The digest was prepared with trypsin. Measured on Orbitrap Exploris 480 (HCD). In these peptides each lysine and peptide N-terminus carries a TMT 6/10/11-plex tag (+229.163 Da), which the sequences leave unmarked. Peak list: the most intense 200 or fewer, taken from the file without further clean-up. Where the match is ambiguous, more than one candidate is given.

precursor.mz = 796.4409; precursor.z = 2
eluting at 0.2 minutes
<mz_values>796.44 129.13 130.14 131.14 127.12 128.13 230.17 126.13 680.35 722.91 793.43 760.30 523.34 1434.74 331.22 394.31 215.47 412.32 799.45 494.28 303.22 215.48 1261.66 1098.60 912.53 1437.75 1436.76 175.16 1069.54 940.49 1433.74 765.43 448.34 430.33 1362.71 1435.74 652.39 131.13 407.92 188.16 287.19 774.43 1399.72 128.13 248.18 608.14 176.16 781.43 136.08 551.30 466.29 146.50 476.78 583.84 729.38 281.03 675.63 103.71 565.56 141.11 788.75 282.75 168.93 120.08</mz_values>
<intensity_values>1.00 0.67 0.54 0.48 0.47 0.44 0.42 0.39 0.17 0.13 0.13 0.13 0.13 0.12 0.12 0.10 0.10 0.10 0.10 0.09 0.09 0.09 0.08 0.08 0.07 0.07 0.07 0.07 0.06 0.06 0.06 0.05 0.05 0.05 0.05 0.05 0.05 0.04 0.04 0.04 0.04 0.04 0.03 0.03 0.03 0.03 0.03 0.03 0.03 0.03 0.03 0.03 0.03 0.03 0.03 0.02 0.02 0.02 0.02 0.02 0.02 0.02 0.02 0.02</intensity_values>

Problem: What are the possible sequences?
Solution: TYGEIFEKF, probability 0.99

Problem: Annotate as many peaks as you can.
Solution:
precursor(2+): 796.44
reporter ion: 129.13
reporter ion: 130.14
reporter ion: 131.14
reporter ion: 127.12
reporter ion: 128.13
whole tag: 230.17
reporter ion: 126.13
b4: 680.35
b5: 793.43
y2: 523.34
b1: 331.22
y4: 799.45
b2: 494.28
a1: 303.22
y8: 1261.66
y7: 1098.60
y5: 912.53
b7: 1069.54
b6: 940.49
a5: 765.43
y3: 652.39
reporter ion: 131.13
reporter ion: 128.13
imm Y: 136.08
b3: 551.30
a2: 466.29
imm F: 120.08

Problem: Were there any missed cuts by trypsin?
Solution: 1 found, after K8.

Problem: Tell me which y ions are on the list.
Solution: y2, y3, y4, y5, y7 and y8.

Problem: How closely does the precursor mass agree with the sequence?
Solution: Calc. m/z 796.4422, error -1.7 ppm.